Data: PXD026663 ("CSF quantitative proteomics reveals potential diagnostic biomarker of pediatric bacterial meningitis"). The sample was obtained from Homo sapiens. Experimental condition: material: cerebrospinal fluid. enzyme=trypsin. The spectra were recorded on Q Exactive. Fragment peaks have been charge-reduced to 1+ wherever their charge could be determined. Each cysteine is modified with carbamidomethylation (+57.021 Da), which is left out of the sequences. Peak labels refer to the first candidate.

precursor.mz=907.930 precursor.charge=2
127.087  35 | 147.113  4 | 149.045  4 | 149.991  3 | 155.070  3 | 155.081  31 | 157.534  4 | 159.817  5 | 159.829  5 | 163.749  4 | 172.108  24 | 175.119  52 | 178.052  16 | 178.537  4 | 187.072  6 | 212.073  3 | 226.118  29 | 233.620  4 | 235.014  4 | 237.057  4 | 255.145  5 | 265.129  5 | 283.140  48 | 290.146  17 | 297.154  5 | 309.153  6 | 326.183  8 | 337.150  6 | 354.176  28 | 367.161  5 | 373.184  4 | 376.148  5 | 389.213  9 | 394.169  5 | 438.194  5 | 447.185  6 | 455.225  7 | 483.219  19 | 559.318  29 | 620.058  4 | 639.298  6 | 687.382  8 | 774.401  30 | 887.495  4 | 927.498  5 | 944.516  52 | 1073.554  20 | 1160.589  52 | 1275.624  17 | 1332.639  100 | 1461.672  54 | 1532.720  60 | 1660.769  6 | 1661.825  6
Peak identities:
- y1+, 175.119
- y2+, 290.146
- y3+, 389.213
- y5+, 559.318
- y6+, 687.382
- y7+, 774.401
- y8+, 887.495
- y9+, 944.516
- y10+, 1073.554
- y11+, 1160.589
- y12+, 1275.624
- y13+, 1332.639
- y14+, 1461.672
- y15+, 1532.720
- y16+, 1660.769
- b2+, 155.081
- b3+, 283.140
- b4+, 354.176
- b5+, 483.219
- y9-NH3+, 927.498
- b3-H2O+, 265.129
- b4-NH3+, 337.150
- a2+, 127.087
- a3+, 255.145
- a4+, 326.183
- a5+, 455.225
- internal-EG, 187.072
- internal-PQ, 226.118
- internal-PQA, 297.154
Proposed peptide: GPQAEGDSEGLSQGLVDR - 99%
PTMs: none
Monoisotopic mass: 1813.8442 Da
Explained intensity: 84%
Protein: Chromogranin-A (CHGA, P10645)
Residues: 196-213
Organism: Homo sapiens
Termini: one end was not made by the enzyme
Residues whose order the peaks leave open: G1-P2, G14-L15